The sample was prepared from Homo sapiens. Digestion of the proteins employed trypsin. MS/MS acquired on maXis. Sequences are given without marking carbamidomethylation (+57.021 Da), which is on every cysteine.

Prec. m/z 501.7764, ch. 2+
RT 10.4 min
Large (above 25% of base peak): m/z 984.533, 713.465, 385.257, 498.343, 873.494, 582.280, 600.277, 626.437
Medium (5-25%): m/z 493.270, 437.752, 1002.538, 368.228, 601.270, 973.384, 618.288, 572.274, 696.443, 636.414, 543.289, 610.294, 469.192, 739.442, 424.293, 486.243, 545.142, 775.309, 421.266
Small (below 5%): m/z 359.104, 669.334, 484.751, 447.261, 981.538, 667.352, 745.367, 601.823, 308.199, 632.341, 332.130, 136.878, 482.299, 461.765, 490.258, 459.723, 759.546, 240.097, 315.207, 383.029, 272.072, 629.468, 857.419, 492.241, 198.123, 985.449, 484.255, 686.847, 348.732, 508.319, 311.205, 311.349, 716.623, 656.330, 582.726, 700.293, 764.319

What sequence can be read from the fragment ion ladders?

From precursor m/z 501.7764 and charge 2+, the neutral mass comes to 1001.538 Da.

y ions in order from the C-terminus, measured from water plus a proton (19.018):
y ion 385.257: +366.239 = a gap, left open
y ion 498.343: +113.086 = L/I
y ion 626.437: +128.094 = K
y ion 713.465: +87.028 = S
y ion 873.494: +160.029 = C(+57.02)
Between the last y ion and the whole peptide (MH+): 129.05 = E

These singly charged ions give only part of the sequence: ECSKL<366.239>. Mass does not tell L from I, so L stands for either.

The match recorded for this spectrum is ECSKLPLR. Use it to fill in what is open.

Gap 366.239 -> PLR (366.238)
Whole peptide: calculated 1001.533 Da, measured 1001.538.

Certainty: 0.90
What each peak is: 272.072 is b2-H2O | 359.104 is b3-H2O | 368.228 is y3-NH3 | 385.257 is y3 | 493.270 is precursor-NH3++ | 498.343 is y4 | 600.277 is b5-H2O | 601.270 is b5-NH3 | 618.288 is b5 | 626.437 is y5 | 696.443 is y6-NH3 | 713.465 is y6 | 873.494 is y7 | 1002.538 is precursor